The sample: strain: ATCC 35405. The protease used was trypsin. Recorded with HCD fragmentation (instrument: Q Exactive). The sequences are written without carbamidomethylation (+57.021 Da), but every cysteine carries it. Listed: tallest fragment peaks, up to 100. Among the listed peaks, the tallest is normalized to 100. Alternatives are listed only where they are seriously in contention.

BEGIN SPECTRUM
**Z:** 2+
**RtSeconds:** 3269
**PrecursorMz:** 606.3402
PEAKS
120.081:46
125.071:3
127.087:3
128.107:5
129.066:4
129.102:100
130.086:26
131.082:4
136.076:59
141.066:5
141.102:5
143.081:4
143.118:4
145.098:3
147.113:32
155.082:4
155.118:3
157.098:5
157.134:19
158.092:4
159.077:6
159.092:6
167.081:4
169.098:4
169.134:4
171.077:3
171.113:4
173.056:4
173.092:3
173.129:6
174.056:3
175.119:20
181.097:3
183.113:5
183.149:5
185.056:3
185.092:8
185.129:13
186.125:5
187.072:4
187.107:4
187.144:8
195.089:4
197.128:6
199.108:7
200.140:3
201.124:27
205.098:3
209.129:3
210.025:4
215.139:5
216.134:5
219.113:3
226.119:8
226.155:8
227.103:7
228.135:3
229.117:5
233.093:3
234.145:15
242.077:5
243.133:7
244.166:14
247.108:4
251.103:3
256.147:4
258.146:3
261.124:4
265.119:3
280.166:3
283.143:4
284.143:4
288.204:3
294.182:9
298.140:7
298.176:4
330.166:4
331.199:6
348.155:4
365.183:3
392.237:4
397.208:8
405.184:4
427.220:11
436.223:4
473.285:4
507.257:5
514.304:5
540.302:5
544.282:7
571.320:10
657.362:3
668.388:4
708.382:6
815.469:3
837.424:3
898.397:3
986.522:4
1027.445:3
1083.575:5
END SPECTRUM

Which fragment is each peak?
120.081: immonium F; 129.102: y1-H2O; 130.086: y1-NH3; 136.076: immonium Y; 147.113: y1; 209.129: b2-NH3; 216.134: y2-H2O; 226.155: b2; 234.145: y2; 280.166: int(PSL-H2O); 298.176: int(PSL); 330.166: int(SLE); 397.208: y3; 427.220: int(PSLE); 540.302: int(PSLEI); 544.282: y4; 657.362: y5; 815.469: b7; 986.522: y8; 1083.575: y9

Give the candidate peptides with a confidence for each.
* KPSLEIFYSK, probability 0.99